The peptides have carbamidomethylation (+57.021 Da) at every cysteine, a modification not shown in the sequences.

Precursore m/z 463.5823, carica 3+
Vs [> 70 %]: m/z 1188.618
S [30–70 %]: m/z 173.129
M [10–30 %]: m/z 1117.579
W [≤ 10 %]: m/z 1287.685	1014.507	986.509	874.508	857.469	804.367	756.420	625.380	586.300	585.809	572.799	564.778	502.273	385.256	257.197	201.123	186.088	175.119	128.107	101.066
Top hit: TVANETMTRPIR
Match confidence: 0.99
Calculated mass: 1387.7242 Da
Explained intensity: 91%
Bond coverage: 6 of 11
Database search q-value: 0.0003
Protein match: 5-oxoprolinase (SMACR_03136, A0A8S8ZXX1)
Species: Sordaria macrospora
Precursor neutral mass: 1387.725 Da
Cleavage: one end was not made by the enzyme
Peaks accounted for:
- 173.129: a2
- 175.119: y1
- 186.088: int. AN
- 201.123: b2
- 385.256: y3
- 502.273: y8^2
- 585.809: y10-H2O^2
- 586.300: y10-NH3^2
- 625.380: y5-NH3
- 756.420: y6-NH3
- 857.469: y7-NH3
- 986.509: y8-NH3
- 1117.579: y9
- 1188.618: y10
- 1287.685: y11

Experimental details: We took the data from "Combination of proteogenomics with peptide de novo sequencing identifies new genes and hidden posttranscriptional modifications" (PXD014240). Organism of origin: Sordaria macrospora. Conditions of this sample: strain: R19027 (wild type); genotype: wild type; genome: PRJNA391581; material: mycelium; time: 7 days; medium: BMM liquid medium; method: trypsin digestion, pH 8. The digest was prepared with trypsin.